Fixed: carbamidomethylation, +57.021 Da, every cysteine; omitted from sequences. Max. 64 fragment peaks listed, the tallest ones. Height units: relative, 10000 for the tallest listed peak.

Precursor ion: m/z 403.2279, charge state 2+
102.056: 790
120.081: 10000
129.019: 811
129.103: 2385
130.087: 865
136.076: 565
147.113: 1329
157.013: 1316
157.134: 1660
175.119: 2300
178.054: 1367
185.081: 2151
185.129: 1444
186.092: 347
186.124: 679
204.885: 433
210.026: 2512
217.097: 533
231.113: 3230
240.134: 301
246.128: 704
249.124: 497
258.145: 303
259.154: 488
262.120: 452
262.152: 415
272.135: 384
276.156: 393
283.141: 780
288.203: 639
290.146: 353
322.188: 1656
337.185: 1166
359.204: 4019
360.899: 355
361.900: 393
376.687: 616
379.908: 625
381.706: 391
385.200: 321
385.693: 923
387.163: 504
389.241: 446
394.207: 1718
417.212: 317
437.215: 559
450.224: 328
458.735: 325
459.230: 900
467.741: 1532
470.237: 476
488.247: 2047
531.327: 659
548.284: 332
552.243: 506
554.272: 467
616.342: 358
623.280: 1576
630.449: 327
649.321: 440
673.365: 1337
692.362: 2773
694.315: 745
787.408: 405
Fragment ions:
y1-H2O: 129.103
a2: 157.134
b2: 185.129
y1: 147.113
y1-NH3: 130.087
immonium E: 102.056
y3: 389.241
b4: 417.212
Leading candidate: ALMTELK
Probability correct: 0.75
Likely co-fragmented peptide: EFFNGKEPSR (3+, m/z 404.20): y1 175.119, y2 262.152, y3 359.204, y4 488.247, y5 616.342, y6 673.365, y7 787.408

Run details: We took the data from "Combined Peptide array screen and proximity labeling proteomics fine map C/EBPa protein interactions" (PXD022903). Sampled organism(s): Homo sapiens. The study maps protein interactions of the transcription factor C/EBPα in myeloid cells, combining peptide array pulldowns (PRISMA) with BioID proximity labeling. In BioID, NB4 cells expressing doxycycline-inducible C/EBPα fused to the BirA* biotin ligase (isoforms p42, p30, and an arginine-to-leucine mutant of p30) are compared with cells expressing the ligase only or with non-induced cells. Sample conditions: strain: NB4; material: cells; genotype: BirA* ligase only (control); extract: neutravidin pulldown of biotinylated proteins; method: BioID, label-free DDA, Q Exactive HF-X. Digest: trypsin. Peptide fragmentation: HCD.